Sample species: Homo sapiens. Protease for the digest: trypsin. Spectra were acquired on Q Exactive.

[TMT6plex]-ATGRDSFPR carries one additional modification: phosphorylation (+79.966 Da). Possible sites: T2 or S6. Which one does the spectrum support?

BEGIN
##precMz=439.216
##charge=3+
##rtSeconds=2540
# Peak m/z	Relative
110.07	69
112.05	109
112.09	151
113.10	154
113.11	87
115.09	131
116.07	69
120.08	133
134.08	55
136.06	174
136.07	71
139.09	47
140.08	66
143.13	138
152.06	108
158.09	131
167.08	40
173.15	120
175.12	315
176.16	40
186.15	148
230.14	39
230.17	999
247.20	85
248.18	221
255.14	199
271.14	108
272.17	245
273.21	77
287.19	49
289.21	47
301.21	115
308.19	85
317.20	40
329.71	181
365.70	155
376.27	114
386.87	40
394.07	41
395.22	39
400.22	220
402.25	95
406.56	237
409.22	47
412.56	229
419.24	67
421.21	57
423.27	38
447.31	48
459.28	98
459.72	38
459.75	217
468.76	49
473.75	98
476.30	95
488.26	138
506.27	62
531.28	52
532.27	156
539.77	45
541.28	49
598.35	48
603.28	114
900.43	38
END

Answer: S6 ([TMT6plex]-ATGRDS[Phospho]FPR). Looking at b5++ at 365.70, b2 at 402.25 and b3 at 459.28, the match is with S6, not with T2.

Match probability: 0.99
What each peak is:
m/z 112.09: R-NH3 immonium
m/z 120.08: F immonium
m/z 158.09: y1-NH3
m/z 175.12: y1
m/z 230.17: tag ion
m/z 255.14: y2-NH3
m/z 272.17: y2
m/z 273.21: a1
m/z 301.21: b1
m/z 308.19: b4++
m/z 365.70: b5++
m/z 400.22: b6-H3PO4++
m/z 402.25: b2
m/z 406.56: p-H3PO4+++
m/z 419.24: y3
m/z 459.28: b3
m/z 473.75: b7-H3PO4++
m/z 488.26: y4-H3PO4
m/z 598.35: b4-NH3
m/z 603.28: y5-H3PO4